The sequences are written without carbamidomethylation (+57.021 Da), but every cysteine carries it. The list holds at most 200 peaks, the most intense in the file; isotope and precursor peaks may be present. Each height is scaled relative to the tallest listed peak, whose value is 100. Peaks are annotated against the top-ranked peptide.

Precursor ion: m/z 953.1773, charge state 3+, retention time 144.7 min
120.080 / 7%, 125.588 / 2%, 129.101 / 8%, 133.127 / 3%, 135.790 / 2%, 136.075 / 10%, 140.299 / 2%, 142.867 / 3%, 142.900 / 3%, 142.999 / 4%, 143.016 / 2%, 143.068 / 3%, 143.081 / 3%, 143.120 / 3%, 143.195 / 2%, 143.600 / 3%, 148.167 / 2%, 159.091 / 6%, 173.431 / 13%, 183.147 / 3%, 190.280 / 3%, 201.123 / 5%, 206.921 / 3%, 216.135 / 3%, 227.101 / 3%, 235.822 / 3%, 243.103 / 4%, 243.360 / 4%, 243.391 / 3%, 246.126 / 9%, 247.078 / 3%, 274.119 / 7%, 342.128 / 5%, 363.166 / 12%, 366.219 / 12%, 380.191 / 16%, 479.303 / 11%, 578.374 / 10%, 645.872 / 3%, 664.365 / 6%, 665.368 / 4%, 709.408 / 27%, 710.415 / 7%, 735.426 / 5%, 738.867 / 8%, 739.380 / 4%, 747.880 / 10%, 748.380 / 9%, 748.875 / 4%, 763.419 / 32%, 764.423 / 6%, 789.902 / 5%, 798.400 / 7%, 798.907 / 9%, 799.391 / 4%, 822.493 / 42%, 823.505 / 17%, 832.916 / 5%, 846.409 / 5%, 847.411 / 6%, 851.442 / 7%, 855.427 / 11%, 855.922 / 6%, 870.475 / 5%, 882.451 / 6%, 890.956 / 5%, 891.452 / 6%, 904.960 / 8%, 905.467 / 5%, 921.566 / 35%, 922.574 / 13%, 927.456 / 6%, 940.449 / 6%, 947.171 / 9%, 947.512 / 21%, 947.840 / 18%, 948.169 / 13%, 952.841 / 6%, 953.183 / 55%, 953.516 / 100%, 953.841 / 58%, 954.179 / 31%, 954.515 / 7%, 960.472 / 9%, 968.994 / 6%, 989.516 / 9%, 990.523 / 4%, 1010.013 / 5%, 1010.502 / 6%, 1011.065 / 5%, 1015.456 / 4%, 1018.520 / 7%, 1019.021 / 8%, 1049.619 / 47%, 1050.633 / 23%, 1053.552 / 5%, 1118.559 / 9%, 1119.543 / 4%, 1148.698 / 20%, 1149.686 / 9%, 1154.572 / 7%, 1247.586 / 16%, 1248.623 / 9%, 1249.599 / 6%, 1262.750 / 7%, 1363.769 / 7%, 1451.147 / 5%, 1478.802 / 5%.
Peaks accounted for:
ion	m/z
y4	366.219
y5 +L	479.303
y6 +V	578.374
y7 +M	709.408
y8 +L	822.493
y9 +V	921.566
y10 +Q	1049.619
y11 +V	1148.698
y12 +N	1262.750
y13 +T	1363.769
y14 +D	1478.802
y16^2 +EK(+4.03)	870.475
b2 +CL	274.119
b5 +LDR(+6.02)	664.365
b6 +V	763.419
b8 +PE	989.516
b9 +E	1118.559
b10 +E	1247.586
b12^2 +K(+4.03)D	747.880
b13^2 +T	798.400
b14^2 +N	855.427
b15^2 +V	904.960
b16^2 +Q	968.994
b17^2 +V	1018.520
b12-H2O^2	738.867
b12-NH3^2	739.380
b13-NH3^2	789.902
b14-H2O^2	846.409
b16-NH3^2	960.472
b17-NH3^2	1010.013
a2	246.126
a6	735.426
prec-H2O^3	947.171
prec-NH3^3	947.512
prec^3	953.183
int PE	227.101
b5 iso1	665.368
y7 iso1	710.415
b12^2 iso1	748.380
b6 iso1	764.423
b13^2 iso1	798.907
b14^2 iso1	855.922
b15^2 iso1	905.467
y9 iso1	922.574
prec-NH3^3 iso1	947.840
prec-NH3^3 iso2	948.169
prec^3 iso1	953.516
b8 iso1	990.523
b17^2 iso1	1019.021
Candidates, best first:
1. CLLDR(+6.02)VPEEEK(+4.03)DTNVQVLMVLGAGR(+6.02) - very strong, 99%
Mods: a heavy SILAC label on R5, a SILAC label on K11 and a heavy SILAC label on R25; Chemical formula: C108[13C]12H201[2H]4N35O40S2; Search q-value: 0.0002; Organism: Homo sapiens; Precursor neutral mass: 2856.510 Da; Stretches of unproven order: C1-L2, L3-R5, P7-E8, G22-R25

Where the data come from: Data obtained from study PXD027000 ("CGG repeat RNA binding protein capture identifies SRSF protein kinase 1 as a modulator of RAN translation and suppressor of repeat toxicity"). Sample: Homo sapiens. The study captures proteins bound to CGG repeat RNA inside cells to find regulators of repeat-associated non-AUG (RAN) translation in FXTAS. HEK293T cells were SILAC-labelled, with light cells expressing a PP7-tagged AUG-nLuc control RNA, medium cells a CGG100 repeat RNA and heavy cells a GGGGCC70 repeat RNA. Tagged RNAs were pulled down via FLAG-tagged PP7 coat protein under basal conditions or after thapsigargin-induced stress, in two independent experiments. Conditions of this sample: strain: HEK293T; material: cells; extract: FLAG pull-down of PP7-tagged RNA. Proteolysis was carried out with trypsin. The fragmentation method was HCD, and the measurements were made on Orbitrap Fusion.